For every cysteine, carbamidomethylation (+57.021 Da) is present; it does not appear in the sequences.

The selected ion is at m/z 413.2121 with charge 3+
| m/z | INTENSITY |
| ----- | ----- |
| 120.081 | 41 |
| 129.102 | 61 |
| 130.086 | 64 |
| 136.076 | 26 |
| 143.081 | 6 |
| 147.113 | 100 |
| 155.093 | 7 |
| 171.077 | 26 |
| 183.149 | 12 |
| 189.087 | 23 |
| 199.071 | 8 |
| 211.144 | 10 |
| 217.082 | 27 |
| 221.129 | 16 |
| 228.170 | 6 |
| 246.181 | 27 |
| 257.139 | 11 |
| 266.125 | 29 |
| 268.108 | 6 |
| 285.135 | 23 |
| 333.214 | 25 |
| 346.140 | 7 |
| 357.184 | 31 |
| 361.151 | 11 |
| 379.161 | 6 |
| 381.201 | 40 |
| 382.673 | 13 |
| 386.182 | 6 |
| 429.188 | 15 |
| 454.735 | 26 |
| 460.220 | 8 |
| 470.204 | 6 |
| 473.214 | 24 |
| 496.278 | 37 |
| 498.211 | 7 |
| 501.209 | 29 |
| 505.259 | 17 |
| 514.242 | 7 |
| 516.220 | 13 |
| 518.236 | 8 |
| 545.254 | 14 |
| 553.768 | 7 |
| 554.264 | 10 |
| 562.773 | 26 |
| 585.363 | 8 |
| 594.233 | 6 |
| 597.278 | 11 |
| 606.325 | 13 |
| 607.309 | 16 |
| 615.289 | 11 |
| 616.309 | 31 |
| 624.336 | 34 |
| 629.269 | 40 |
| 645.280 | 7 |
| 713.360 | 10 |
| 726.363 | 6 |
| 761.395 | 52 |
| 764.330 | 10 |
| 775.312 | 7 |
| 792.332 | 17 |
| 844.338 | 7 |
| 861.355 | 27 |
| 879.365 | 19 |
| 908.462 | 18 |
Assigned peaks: y1 +K at 147.113; y2 +V at 246.181; y3 +S at 333.214; y4 +Y at 496.278; y5 +Q at 624.336; y6 +H at 761.395; y6(2+) at 381.201; y7 +F at 908.462; y7(2+) at 454.735; y8(2+) +T at 505.259; y9(2+) +N[+0.9840] at 562.773; y1-18 at 129.102; y1-17 at 130.086; y2-18 at 228.170; y5-18 at 606.325; y5-17 at 607.309; y9-18(2+) at 553.768; y9-17(2+) at 554.264; internal N[+0.9840]T-28 at 189.087; internal N[+0.9840]T-18 at 199.071; internal N[+0.9840]T at 217.082; internal FH-28 at 257.139; internal HQ at 266.125; internal FH at 285.135; internal QYS-18 at 361.151; internal QYS at 379.161; internal TFH at 386.182; internal HQY at 429.188; internal N[+0.9840]TFH at 501.209; internal TFHQ at 514.242; internal HQYS at 516.220; imm F at 120.081; imm Y at 136.076
Best candidate: IN[+0.9840]TFHQYSVK 0.99
Modifications: deamidation on N2
Formula: C57H84N14O17
Monoisotopic mass: 1236.6139 Da
Explained intensity: 67%
Bond coverage: 9 of 9

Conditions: The sample derives from Homo sapiens. Experimental condition: clinical group: histologically normal; time: adult; material: monocytes; extract: basic reversed-phase peptide fractionation; method: basic reversed-phase fractionation, LTQ Orbitrap Elite; fraction: 07. Frag. method: HCD.